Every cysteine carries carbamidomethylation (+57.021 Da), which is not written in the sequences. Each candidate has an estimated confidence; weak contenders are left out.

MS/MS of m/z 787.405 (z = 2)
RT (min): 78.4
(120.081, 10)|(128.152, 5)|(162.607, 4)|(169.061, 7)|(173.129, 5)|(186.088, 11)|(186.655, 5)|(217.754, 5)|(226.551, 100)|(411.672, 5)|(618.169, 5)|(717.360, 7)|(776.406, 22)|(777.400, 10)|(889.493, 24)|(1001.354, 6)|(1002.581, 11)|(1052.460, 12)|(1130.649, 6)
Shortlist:
#1 GQEEQLISLMQAAR	90%
Molecular formula: C65H112N20O23S; Calculated monoisotopic mass: 1572.7930 Da; Cleavages seen: 5 of 13; Source protein: DUF1680-domain-containing protein (FOMPIDRAFT_1063456, S8DJ47); Residues: 230-243; Observed mass: 1572.795 Da; Residues whose order the peaks leave open: G1-Q2, S8-R14
Marked peaks: y(8) at 889.493, y(7) at 776.406, y(9) at 1002.581, b(2) at 186.088, b(2)-NH3 at 169.061, y(10) at 1130.649

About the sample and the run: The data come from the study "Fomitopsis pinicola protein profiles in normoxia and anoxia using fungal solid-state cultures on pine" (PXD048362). The specimen is from Fomitopsis pinicola. enzyme=trypsin. The spectra were recorded on Orbitrap Exploris 480.